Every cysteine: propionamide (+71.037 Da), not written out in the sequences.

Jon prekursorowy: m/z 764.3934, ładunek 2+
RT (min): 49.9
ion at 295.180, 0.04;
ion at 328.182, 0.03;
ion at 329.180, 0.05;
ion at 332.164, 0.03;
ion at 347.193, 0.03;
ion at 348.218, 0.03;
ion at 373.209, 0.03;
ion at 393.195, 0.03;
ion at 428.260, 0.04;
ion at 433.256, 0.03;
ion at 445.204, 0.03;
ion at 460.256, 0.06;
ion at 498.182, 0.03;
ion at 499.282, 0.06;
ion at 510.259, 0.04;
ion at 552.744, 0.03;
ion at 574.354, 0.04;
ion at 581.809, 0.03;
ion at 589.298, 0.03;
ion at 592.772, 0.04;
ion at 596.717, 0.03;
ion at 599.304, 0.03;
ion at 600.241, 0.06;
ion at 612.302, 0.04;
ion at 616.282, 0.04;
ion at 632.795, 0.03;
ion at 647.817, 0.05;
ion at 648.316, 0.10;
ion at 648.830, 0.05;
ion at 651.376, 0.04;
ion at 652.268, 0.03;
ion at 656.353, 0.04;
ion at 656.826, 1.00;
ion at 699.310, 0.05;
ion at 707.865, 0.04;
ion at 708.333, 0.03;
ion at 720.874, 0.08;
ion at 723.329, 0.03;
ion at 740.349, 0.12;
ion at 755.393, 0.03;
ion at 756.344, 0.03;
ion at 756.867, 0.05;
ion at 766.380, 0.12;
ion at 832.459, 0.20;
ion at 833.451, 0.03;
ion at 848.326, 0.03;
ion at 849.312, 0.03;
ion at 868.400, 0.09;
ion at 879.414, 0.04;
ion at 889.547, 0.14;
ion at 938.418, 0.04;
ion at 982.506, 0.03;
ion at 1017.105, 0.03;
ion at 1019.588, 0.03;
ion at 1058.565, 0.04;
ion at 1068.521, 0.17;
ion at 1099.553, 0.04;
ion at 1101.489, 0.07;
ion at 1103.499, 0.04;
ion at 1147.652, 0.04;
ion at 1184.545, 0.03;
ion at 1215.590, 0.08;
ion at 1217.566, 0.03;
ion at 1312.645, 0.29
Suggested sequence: SKPFSLQETYEAK
Certainty: high
Other possibilities: none found
Modifications: none
Formula: C69H106N16O23
Explained intensity: 53%
Cleavages seen: 8 of 12
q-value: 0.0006
Cleavage: one end was not made by the enzyme
Marked peaks: 295.180 [b3-H2O], 329.180 [y3-H2O], 332.164 [int(PFS)], 347.193 [y3], 460.256 [b4], 510.259 [y4], 647.817 [y11-H2O^2], 648.316 [y11-NH3^2], 656.826 [y11^2], 720.874 [y12^2], 723.329 [y6-NH3], 740.349 [y6], 755.393 [precursor-H2O^2], 868.400 [y7], 1068.521 [y9], 1215.590 [y10], 1312.645 [y11]

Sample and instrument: The sample was prepared from Homo sapiens. Cortex homogenised, sarkosyl-insoluble fraction isolated by ultracentrifugation, FASP trypsin digestion with acrylamide alkylation, C18 desalting; nanoElute C18 90 min gradient on timsTOF Pro in DDA-PASEF mode. Conditions of this sample: material: cerebral cortex; clinical group: chronic traumatic encephalopathy; extract: sarkosyl-insoluble fraction. The sample was digested using trypsin. Note that the instrument was timsTOF Pro.